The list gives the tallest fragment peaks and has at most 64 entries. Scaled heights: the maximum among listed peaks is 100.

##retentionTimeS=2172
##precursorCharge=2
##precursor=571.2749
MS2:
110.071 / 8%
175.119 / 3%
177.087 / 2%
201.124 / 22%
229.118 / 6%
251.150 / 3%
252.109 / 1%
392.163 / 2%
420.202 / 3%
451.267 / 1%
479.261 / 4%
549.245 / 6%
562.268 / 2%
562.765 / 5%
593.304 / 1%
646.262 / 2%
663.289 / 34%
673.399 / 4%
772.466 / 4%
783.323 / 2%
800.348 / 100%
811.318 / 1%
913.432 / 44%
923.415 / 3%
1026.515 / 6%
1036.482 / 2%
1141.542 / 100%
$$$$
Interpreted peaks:
y1 +R	175.119
y3 +NM	420.202
y4 +E	549.245
y5 +N	663.289
y6 +H	800.348
y7 +I	913.432
y8 +I	1026.515
b2 +DI	229.118
b4 +IH	479.261
b5 +N	593.304
y5-17	646.262
y6-17	783.323
y6-17^2	392.163
a2	201.124
a4	451.267
p-18^2	562.268
p-17^2	562.765
p	1141.542
int(IH)	251.150
int(HN)	252.109
imm(H)	110.071
Proposed peptide: DIIHNENMR (confidence 0.99)
PTMs: none | Explained intensity: 96% | Source protein: Ezrin (EZR, P15311) | Position in protein: 551-559 | Residues the ladder does not order: N7-M8

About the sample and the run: Organism(s): Homo sapiens. Conditions of this sample: material: primary tumor tissue (colon); clinical group: colorectal adenocarcinoma; extract: HLA class I peptides (W6/32 immunoprecipitation). The workflow contained no protease digestion step. Which instrument? Orbitrap Ascend.